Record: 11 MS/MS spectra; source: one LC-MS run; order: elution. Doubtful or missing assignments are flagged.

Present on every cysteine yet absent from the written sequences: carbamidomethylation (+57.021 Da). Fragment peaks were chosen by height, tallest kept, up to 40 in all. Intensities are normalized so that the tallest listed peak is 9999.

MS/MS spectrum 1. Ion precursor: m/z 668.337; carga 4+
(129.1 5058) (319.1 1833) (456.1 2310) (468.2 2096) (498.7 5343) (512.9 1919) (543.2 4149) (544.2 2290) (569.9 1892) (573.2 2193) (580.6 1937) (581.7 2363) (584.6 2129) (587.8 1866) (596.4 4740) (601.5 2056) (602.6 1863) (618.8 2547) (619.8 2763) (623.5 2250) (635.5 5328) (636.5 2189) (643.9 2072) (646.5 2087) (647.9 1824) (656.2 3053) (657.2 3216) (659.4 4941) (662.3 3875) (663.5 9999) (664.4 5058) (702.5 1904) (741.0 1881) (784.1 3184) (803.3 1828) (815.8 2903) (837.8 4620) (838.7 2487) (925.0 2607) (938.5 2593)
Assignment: RVVLKPTSN[Deamidated]GSSSSGGDQQQLSHSGR (prob. 75%); alternatively RVVLKPTSNGSSSSGGDQQQLSHSGR picked at isotope +1 (prob. 20%)
Assignments for the first candidate: 319.1 y3 +SGR, 456.1 y4 +H, 543.2 y5 +S, 656.2 y6 +L, 784.1 y7 +Q, 635.5 y12++, 837.8 y17++, 596.4 b5, 498.7 b9++, 815.8 b17++, 129.1 a1, 468.2 b4 or b14+++

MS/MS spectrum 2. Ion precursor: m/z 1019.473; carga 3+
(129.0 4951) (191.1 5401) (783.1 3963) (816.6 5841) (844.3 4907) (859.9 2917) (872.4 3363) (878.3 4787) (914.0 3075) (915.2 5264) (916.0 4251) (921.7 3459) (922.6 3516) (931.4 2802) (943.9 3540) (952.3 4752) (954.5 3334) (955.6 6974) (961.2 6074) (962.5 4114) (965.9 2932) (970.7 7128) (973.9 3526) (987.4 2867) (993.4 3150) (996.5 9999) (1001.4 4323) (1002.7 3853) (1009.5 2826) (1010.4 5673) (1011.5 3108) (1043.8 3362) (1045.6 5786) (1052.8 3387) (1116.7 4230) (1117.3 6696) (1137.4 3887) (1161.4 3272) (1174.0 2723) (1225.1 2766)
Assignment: KPNGPGGGSEQQPEKN[Deamidated]GAQELQNTTTESTA (prob. 60%); alternatively KPN[Deamidated]GPGGGSEQQPEKNGAQELQNTTTESTA (prob. 10%); alternatively other (prob. 30%)
Assignments for the first candidate: 191.1 y2 +TA, 952.3 y9, 1009.5 b11, 1137.4 b12 +Q, 996.5 b20++, 1052.8 b21++ +L, 1117.3 b22++ +Q, 1174.0 b23++ +N, 783.1 b23+++, 859.9 b18-NH3++, 987.4 b20-H2O++, 1225.1 y23++ or b24++

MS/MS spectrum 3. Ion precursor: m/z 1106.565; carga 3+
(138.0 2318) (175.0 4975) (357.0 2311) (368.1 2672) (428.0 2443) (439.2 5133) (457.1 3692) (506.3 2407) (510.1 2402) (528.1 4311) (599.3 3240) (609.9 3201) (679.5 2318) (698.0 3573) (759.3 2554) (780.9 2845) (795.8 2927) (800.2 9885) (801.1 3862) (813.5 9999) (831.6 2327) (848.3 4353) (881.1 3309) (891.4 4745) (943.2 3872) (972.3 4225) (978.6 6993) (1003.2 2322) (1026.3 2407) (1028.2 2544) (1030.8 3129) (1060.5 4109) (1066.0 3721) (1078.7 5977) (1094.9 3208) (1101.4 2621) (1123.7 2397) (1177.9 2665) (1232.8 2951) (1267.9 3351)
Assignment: AAATAAAAAIAAQQAGILSPGPSPAHHHEPTTSSR picked at isotope +1 (prob. 60%); alternatively other (prob. 40%)
Assignments: 175.0 y1 +R, 891.4 y17++, 1267.9 y25++, 457.1 b6, 528.1 b7 +A, 599.3 b8 +A, 1123.7 y22-H2O++, 368.1 b5-H2O, 439.2 b6-H2O, 510.1 b7-H2O, 759.3 y7-H2O or b18-H2O++

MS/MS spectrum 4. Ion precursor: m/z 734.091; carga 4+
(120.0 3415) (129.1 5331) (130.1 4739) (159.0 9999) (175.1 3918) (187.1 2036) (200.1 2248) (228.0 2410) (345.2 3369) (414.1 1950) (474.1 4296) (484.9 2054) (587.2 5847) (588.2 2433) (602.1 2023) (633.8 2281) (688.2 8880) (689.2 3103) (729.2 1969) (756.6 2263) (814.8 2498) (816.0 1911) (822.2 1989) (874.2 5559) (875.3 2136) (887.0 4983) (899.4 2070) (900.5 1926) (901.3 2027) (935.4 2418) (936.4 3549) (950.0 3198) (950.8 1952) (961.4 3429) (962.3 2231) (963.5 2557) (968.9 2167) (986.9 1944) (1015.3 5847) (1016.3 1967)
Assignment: AKESDAPNSDPKDSGEN[Deamidated]GATSWTLEGLR (prob. 90%); alternatively AKESDAPN[Deamidated]SDPKDSGENGATSWTLEGLR (prob. 10%)
Formula: C121H189N35O50 | Protein: RNA polymerase II transcriptional coactivator (Ssb-c31a, Q9VLR5) | Organism: Drosophila melanogaster
Assignments for the first candidate: 175.1 y1 +R, 345.2 y3 +GL, 474.1 y4 +E, 587.2 y5 +L, 688.2 y6 +T, 874.2 y7 +W, 961.4 y8 +S, 200.1 b2 +AK, 602.1 b6, 1015.3 b10, 814.8 b16++, 901.3 b18++ +N[Deamidated]G, 936.4 b19++ +A, 986.9 b20++ +T, 159.0 imm(W), 588.2 y5 M+1, 689.2 y6 M+1, 875.3 y7 M+1, 962.3 y8 M+1, 1016.3 b10 M+1

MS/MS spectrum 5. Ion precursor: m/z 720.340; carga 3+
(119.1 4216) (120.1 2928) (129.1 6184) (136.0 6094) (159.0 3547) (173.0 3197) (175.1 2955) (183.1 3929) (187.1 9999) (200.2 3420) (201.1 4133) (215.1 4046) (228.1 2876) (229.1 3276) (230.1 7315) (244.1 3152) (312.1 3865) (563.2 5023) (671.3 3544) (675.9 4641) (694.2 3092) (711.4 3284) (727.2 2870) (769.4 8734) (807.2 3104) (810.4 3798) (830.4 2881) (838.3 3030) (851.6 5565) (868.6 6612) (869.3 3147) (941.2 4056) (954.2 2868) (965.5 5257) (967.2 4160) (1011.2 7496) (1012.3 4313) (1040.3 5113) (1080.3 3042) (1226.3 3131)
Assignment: TQNLSIDGSYLECN[Deamidated]YRPK (prob. 98%)
Formula: C92H143N25O33S | Protein: GM01970p (Rrp46, Q95TW1) | Organism: Drosophila melanogaster
Assignments: 244.1 y2 +PK, 563.2 y4 +YR, 838.3 y6 +CN[Deamidated], 967.2 y7 +E, 1080.3 y8 +L, 694.2 y11++ +GSY, 851.6 y14++ +SID, 965.5 y16++ +NL, 230.1 b2 +TQ, 136.0 imm(Y)

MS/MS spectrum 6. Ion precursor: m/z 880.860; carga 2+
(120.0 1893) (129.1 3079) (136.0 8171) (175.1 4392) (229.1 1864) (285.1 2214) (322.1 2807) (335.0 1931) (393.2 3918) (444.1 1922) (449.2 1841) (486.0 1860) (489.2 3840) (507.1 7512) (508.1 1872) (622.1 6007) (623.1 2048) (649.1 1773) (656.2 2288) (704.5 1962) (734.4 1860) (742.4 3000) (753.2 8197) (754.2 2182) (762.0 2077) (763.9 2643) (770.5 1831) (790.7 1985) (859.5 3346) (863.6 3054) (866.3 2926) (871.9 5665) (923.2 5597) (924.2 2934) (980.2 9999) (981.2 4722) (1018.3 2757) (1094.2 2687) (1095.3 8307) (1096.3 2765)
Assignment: YGNNGCN[Deamidated]GGLMDNAFR (prob. 65%); alternatively YGNN[Deamidated]GCNGGLMDNAFR (prob. 20%); alternatively other (prob. 15%)
Assignments for the first candidate: 175.1 y1 +R, 322.1 y2 +F, 393.2 y3 +A, 507.1 y4 +N, 622.1 y5 +D, 753.2 y6 +M, 866.3 y7 +L, 923.2 y8 +G, 980.2 y9 +G, 1095.3 y10 +N[Deamidated], 335.0 b3 +YGN, 449.2 b4 +N, 649.1 b6-NH3, 489.2 y4-H2O or b5-NH3, 871.9 p-H2O++, 120.0 imm(F), 508.1 y4 M+1, 623.1 y5 M+1, 754.2 y6 M+1, 924.2 y8 M+1, 981.2 y9 M+1, 1096.3 y10 M+1

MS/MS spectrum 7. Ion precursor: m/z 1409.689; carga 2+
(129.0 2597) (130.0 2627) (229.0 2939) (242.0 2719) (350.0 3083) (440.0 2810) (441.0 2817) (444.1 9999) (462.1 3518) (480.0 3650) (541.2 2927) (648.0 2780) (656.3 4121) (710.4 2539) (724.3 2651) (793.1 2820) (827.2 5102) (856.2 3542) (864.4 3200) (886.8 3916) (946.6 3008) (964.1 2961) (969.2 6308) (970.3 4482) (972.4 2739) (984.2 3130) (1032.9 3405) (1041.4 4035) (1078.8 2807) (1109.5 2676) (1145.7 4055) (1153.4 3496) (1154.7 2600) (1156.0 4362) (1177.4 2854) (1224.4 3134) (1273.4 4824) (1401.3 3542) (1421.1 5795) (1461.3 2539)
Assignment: WSPTGPGTNNPN[Deamidated]TNLILASASFDSTVR (prob. 10%); alternatively WSPTGPGTNNPNTN[Deamidated]LILASASFDSTVR (prob. 10%); alternatively WSPTGPGTN[Deamidated]NPNTNLILASASFDSTVR (prob. 5%); alternatively other (prob. 75%)
Assignments for the first candidate: 462.1 y4, 724.3 y6 +FD, 969.2 y9 +SAS, 1153.4 y11 +LA, 1145.7 y22++, 1273.4 y25++ +PTG, 1109.5 b11, 1224.4 b12 +N[Deamidated], 444.1 a4 or y4-H2O, 970.3 y9 M+1

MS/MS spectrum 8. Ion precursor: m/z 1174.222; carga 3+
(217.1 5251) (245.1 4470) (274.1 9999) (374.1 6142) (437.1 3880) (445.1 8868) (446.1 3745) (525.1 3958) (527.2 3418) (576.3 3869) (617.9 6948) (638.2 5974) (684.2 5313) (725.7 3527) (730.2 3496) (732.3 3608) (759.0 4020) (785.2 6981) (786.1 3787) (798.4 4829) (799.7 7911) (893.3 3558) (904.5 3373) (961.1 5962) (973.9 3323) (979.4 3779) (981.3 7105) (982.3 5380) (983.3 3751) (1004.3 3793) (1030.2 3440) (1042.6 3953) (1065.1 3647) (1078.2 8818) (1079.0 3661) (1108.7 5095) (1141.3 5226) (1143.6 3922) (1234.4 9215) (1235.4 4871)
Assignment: SYHHLFPVPNFEELPFEAMPASSSDLTSDVR picked at isotope +1 (prob. 90%)
Formula: C159H231N39O50S | Protein: General transcription factor IIH subunit (Ssl1, Q9VNP8) | Organism: Drosophila melanogaster
Assignments: 274.1 y2 +VR, 979.4 y9, 1234.4 y12 +PAS, 525.1 b4, 638.2 b5 +L, 785.2 b6 +F, 981.3 b8 +PV, 904.5 b15++, 1042.6 b17++ +FE, 1078.2 b18++ +A, 1143.6 b19++ +M, 786.1 b6 M+1, 982.3 b8 M+1, 1235.4 y12 M+1

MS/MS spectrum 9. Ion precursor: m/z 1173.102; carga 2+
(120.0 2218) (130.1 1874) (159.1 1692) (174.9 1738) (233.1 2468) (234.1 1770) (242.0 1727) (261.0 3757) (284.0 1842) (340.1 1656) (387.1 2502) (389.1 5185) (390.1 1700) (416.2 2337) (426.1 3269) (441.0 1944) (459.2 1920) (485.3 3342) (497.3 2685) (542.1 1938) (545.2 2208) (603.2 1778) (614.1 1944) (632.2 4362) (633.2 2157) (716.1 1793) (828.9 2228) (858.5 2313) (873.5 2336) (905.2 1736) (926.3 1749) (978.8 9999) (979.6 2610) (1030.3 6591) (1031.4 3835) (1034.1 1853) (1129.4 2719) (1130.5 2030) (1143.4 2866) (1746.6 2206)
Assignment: FLQPIGQCDAALGDLLSELQR picked at isotope +1 (prob. 99%)
Formula: C102H166N28O33S | Protein: Protein transport protein SEC23 (Sec23, A0A0B4K5Z8) | Organism: Drosophila melanogaster
Assignments: 174.9 y1 +R, 416.2 y3 +LQ, 545.2 y4 +E, 632.2 y5 +S, 858.5 y7 +LL, 1030.3 y9 +GD, 1143.4 y10 +L, 873.5 y16++, 978.8 y18++ +PI, 261.0 b2 +FL, 389.1 b3 +Q, 926.3 b8-H2O, 233.1 a2, 390.1 b3 M+1, 633.2 y5 M+1, 1031.4 y9 M+1

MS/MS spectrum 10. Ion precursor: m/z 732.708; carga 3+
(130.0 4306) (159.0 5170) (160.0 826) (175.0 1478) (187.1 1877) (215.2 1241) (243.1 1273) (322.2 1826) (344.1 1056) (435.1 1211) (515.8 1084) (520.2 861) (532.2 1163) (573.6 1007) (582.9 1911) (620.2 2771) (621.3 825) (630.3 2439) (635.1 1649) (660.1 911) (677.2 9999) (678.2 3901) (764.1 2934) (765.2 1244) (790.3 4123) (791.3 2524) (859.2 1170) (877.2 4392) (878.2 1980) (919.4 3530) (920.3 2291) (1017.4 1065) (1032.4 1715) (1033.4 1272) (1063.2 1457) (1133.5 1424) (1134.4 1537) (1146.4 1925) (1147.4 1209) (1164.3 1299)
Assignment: HN[Deamidated]GPLDELWTLELGNAIFR (prob. 95%)
Formula: C100H150N26O30
Assignments: 175.0 y1 +R, 322.2 y2 +F, 435.1 y3 +I, 620.2 y5 +NA, 677.2 y6 +G, 790.3 y7 +L, 919.4 y8 +E, 1032.4 y9 +L, 1133.5 y10 +T, 520.2 b5, 635.1 b6 +D, 764.1 b7 +E, 877.2 b8 +L, 1063.2 b9 +W, 532.2 b9++, 1164.3 b10 +T, 582.9 b10++, 859.2 b8-H2O, 1146.4 b10-H2O, 573.6 b10-H2O++, 630.3 b11-H2O++, 660.1 y11++ or y6-NH3, 159.0 imm(W), 621.3 y5 M+1, 678.2 y6 M+1, 765.2 b7 M+1, 791.3 y7 M+1, 878.2 b8 M+1, 920.3 y8 M+1, 1033.4 y9 M+1, 1147.4 b10-H2O M+1

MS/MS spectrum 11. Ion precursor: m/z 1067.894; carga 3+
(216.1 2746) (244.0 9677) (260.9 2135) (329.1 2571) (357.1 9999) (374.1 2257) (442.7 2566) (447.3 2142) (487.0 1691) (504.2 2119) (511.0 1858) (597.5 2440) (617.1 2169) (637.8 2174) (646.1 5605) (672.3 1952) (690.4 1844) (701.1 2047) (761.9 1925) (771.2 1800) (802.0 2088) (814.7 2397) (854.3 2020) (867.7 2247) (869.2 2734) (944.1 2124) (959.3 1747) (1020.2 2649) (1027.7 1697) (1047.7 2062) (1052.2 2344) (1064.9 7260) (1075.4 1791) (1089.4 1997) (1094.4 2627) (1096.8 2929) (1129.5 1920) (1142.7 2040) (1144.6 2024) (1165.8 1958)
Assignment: NELFLDVLEYVNLLM[Oxidation]SPQGQVLSAHVAGK picked at isotope +1 (prob. 80%); alternatively NELFLDVLEYVN[Deamidated]LLM[Oxidation]SPQGQVLSAHVAGK (prob. 5%); alternatively other (prob. 15%)
Protein: Adaptor protein complex 2, mu subunit, isoform A (AP-2mu, O62530) | Organism: Drosophila melanogaster
Assignments for the first candidate: 374.1 y4, 646.1 y13++, 1064.9 y20++, 1129.5 y21++ +E, 244.0 b2 +NE, 357.1 b3 +L, 504.2 b4 +F, 487.0 b4-NH3, 216.1 a2, 329.1 a3

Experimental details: Species listed for the study: Drosophila melanogaster and Homo sapiens. The sample: strain: S2. Proteins were proteolysed with trypsin. Spectra were acquired on Orbitrap Fusion. The fragment scans are low resolution (about ±0.5 m/z).